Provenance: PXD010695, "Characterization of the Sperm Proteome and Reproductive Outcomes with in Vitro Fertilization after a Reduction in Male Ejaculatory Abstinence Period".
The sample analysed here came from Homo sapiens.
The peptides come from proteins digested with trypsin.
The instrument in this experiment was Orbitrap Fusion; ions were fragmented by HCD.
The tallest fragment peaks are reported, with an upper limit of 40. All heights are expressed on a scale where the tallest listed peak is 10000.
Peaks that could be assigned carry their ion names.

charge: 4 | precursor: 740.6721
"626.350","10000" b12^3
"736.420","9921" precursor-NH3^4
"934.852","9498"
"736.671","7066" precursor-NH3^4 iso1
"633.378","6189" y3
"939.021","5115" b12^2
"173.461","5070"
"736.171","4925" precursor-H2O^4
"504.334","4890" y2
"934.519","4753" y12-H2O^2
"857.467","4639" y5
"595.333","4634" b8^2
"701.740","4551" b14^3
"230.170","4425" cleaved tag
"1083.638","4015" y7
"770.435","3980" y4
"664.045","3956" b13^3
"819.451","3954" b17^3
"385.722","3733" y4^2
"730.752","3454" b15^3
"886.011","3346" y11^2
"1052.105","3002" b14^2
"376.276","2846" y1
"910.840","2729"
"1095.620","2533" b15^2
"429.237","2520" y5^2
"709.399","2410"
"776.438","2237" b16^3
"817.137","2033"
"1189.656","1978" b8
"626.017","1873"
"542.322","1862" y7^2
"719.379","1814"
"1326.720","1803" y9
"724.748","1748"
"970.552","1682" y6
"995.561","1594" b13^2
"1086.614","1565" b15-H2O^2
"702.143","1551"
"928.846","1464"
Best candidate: [TMT6plex]-GK[TMT6plex]SGQSADSK[TMT6plex]QDLLSHEQK[TMT6plex]
How sure: 99%
Mods: a TMT 6/10/11-plex tag on the N-terminus, a TMT 6/10/11-plex tag on K2, a TMT 6/10/11-plex tag on K10 and a TMT 6/10/11-plex tag on K19; Elemental formula: C115[13C]16H219N31[15N]4O41; Matched intensity: 80%; Backbone bonds with an ion: 9 of 18; Source protein: Semenogelin-2 (SEMG2, Q02383); Residues: 525-543